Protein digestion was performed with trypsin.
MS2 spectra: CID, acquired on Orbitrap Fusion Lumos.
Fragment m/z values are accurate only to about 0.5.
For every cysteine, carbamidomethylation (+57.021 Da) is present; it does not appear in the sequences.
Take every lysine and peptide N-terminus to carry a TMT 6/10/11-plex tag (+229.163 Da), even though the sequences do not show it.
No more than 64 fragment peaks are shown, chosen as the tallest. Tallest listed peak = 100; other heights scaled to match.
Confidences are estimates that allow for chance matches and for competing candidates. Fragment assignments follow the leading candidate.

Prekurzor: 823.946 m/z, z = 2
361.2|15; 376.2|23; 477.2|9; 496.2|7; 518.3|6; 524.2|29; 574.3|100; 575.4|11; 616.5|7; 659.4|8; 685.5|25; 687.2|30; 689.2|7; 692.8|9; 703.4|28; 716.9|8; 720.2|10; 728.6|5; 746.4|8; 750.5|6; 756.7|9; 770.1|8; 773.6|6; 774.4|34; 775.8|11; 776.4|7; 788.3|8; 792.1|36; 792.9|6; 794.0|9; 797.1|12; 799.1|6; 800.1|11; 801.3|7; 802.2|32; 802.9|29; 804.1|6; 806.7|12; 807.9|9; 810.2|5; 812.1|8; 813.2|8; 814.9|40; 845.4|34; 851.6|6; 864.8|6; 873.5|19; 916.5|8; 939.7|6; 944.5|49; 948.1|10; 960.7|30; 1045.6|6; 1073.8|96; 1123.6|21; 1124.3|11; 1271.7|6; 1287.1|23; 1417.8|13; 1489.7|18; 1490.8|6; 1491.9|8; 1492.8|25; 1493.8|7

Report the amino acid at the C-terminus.
K (lysine).

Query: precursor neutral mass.
Evaluating 2 × (m/z − 1.00728) gives 1645.877 Da.

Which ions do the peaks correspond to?
376.2 (y1 +K) | 477.2 (y2 +T) | 574.3 (y3 +P) | 703.4 (y4 +E) | 802.2 (y5 +V) | 873.5 (y6 +A) | 960.7 (y7 +S) | 1123.6 (y8 +Y) | 361.2 (b1 +M) | 524.2 (b2 +Y) | 687.2 (b3 +Y) | 774.4 (b4 +S) | 845.4 (b5 +A) | 944.5 (b6 +V) | 1073.8 (b7 +E) | 1271.7 (b9 +PT) | 685.5 (y4-H2O) | 496.2 (a2) | 659.4 (a3) | 746.4 (a4) | 916.5 (a6) | 1045.6 (a7) | 814.9 (p-H2O^2) | 575.4 (y3+i)

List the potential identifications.
MYYSAVEPTK
Conf.: very high, 99%

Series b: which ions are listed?
b1, b2, b3, b4, b5, b6, b7 and b9.

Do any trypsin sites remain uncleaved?
Missed cleavages: none.

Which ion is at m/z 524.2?
That peak, m/z 524.2, is b2: the first 2 residues (MY), charge 1+.

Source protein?
Ceruloplasmin (CP, P00450), residues 538 to 547.